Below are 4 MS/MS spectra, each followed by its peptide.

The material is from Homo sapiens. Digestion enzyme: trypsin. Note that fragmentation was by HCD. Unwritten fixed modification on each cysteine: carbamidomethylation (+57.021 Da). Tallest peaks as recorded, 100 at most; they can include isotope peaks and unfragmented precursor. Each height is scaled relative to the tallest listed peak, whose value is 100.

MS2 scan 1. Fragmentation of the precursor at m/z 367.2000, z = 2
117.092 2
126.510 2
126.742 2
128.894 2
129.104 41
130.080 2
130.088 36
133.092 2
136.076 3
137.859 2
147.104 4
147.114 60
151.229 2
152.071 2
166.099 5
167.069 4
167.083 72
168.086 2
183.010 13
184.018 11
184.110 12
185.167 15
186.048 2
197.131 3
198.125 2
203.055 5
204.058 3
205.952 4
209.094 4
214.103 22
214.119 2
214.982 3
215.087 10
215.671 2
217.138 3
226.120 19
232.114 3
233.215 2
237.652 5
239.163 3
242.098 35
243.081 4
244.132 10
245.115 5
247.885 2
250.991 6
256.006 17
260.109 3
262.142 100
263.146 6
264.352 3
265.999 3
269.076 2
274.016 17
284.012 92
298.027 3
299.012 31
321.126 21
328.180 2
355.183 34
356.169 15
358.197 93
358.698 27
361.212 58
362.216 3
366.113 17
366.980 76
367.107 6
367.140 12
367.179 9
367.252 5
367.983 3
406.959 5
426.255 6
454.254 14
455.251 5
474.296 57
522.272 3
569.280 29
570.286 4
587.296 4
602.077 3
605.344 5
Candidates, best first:
1. QMLVDK, probability 0.90
Calculated monoisotopic mass: 732.3840 Da
Species: Homo sapiens
Order not shown by the fragments: none
Annotation: 129.104 is y1-H2O, 130.088 is y1-NH3, 147.114 is y1, 232.114 is a2, 237.652 is y4(2+), 242.098 is b2-H2O, 243.081 is b2-NH3, 244.132 is y2-H2O, 245.115 is y2-NH3, 260.109 is b2, 262.142 is y2, 263.146 is y2 M+1, 355.183 is b3-H2O, 356.169 is b3-NH3, 358.197 is precursor-H2O(2+), 358.698 is precursor-H2O(2+) M+1, 361.212 is y3, 362.216 is y3 M+1, 454.254 is b4-H2O, 474.296 is y4, 569.280 is b5-H2O, 570.286 is b5-H2O M+1, 587.296 is b5, 605.344 is y5

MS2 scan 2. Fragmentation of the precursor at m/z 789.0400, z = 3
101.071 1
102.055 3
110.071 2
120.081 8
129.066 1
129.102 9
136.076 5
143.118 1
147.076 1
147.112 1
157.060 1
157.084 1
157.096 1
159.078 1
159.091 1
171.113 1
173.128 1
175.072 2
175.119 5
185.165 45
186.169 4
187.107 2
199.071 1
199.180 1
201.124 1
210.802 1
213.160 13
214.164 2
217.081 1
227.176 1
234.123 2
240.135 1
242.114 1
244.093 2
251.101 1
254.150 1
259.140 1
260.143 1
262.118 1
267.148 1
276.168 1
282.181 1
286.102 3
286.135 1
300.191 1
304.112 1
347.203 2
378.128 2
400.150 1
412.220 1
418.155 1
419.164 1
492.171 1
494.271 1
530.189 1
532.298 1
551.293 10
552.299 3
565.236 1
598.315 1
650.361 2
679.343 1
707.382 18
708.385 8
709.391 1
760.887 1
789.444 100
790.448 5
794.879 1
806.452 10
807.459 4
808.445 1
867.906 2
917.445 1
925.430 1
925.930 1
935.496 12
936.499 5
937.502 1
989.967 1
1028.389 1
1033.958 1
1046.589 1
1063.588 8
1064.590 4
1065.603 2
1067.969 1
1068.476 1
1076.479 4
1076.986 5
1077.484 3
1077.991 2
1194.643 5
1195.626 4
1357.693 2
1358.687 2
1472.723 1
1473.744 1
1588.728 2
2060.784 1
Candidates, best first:
1. LVSSEN[Deamidated]FDDYMKEVGVGFATR, probability 0.85
2. LVSSENFDDYMKEVGVGFATR via the M+1 peak, probability 0.10
The 1 Da shift has two readings: isotope or deamidation.
Calculated monoisotopic mass: 2364.0944 Da
Species: Homo sapiens
Order not shown by the fragments: L1-V2, S4-E5, F7-D8, Y10-M11
Annotation, taking the likeliest candidate: 102.055 is imm(E), 120.081 is imm(F), 129.102 is internal VG-CO, 136.076 is imm(Y), 147.076 is internal SS-CO, 157.060 is internal SS-H2O, 157.096 is internal VG, 175.072 is internal SS, 175.119 is y1, 185.165 is a2, 186.169 is a2 M+1, 187.107 is internal VS, 199.071 is internal SE-H2O, 213.160 is b2, 214.164 is b2 M+1, 217.081 is internal SE, 259.140 is y2-NH3, 260.143 is internal MK, 267.148 is y5-H2O(2+), 276.168 is y2, 282.181 is b3-H2O, 286.102 is internal SSE-H2O, 300.191 is b3, 304.112 is internal SSE, 347.203 is y3, 378.128 is internal N[Deamidated]FD, 494.271 is y4, 532.298 is y10(2+), 551.293 is y5, 552.299 is y5 M+1, 650.361 is y6, 679.343 is y12(2+), 707.382 is y7, 708.385 is y7 M+1, 709.391 is y7 M+2, 806.452 is y8, 807.459 is y8 M+1, 867.906 is y15(2+), 925.430 is y16(2+), 925.930 is y16(2+) M+1, 935.496 is y9, 936.499 is y9 M+1, 937.502 is y9 M+2, 1063.588 is y10, 1064.590 is y10 M+1, 1067.969 is y19-H2O(2+), 1068.476 is y19-H2O(2+) M+1, 1357.693 is y12, 1358.687 is y12 M+1, 1472.723 is y13

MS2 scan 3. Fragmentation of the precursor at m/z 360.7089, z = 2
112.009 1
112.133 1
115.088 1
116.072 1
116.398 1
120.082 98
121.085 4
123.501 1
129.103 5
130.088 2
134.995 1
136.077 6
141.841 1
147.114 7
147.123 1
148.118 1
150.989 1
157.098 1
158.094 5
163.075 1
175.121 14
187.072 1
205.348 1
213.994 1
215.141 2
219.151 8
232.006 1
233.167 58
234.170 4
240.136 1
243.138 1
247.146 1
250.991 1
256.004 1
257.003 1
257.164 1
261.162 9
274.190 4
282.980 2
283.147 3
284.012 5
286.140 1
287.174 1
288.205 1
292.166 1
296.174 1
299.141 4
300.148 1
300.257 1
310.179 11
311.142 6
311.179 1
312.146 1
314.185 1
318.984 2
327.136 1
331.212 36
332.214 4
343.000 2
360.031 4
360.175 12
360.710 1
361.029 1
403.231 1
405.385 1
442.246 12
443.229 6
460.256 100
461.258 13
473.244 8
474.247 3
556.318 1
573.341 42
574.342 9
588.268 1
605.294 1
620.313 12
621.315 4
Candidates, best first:
1. FLEGVR, probability 0.99
Calculated monoisotopic mass: 719.3966 Da
Order not shown by the fragments: none
Annotation: 120.082 is imm(F), 121.085 is imm(F) M+1, 129.103 is internal GV-CO, 157.098 is internal GV, 158.094 is y1-NH3, 175.121 is y1, 187.072 is internal EG, 215.141 is internal LE-CO, 233.167 is a2, 234.170 is a2 M+1, 243.138 is internal LE, 257.164 is y2-NH3, 261.162 is b2, 274.190 is y2, 287.174 is y5(2+), 314.185 is y3-NH3, 331.212 is y3, 332.214 is y3 M+1, 360.710 is precursor(2+), 442.246 is y4-H2O, 443.229 is y4-NH3, 460.256 is y4, 461.258 is y4 M+1, 556.318 is y5-NH3, 573.341 is y5, 574.342 is y5 M+1

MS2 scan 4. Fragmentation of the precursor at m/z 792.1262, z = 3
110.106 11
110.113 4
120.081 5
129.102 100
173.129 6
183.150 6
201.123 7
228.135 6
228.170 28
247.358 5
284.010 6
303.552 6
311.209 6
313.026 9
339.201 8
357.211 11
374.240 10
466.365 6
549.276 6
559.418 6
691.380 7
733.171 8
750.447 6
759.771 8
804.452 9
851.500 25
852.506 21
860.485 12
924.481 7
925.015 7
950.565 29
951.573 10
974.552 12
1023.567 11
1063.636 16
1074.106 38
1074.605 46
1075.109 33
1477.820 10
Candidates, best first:
1. VKTVVQLEGDNKLVTTFKNIK, probability 0.90
Calculated monoisotopic mass: 2373.3631 Da
Species: Homo sapiens
Order not shown by the fragments: V1-K2, V4-Q6, L7-E8, G9-K12, T16-K18, N19-K21
Annotation: 120.081 is imm(F), 129.102 is y1-H2O, 173.129 is internal TV-CO, 201.123 is internal TV, 228.135 is internal VQ, 228.170 is b2, 311.209 is b3-H2O, 357.211 is y3-NH3, 374.240 is y3, 750.447 is y6, 804.452 is b15-NH3(2+), 851.500 is y7, 852.506 is y7 M+1, 860.485 is y15(2+), 950.565 is y8, 951.573 is y8 M+1, 1023.567 is y18(2+), 1063.636 is y9, 1074.106 is y19(2+), 1074.605 is y19(2+) M+1, 1075.109 is y19(2+) M+2, 1477.820 is y13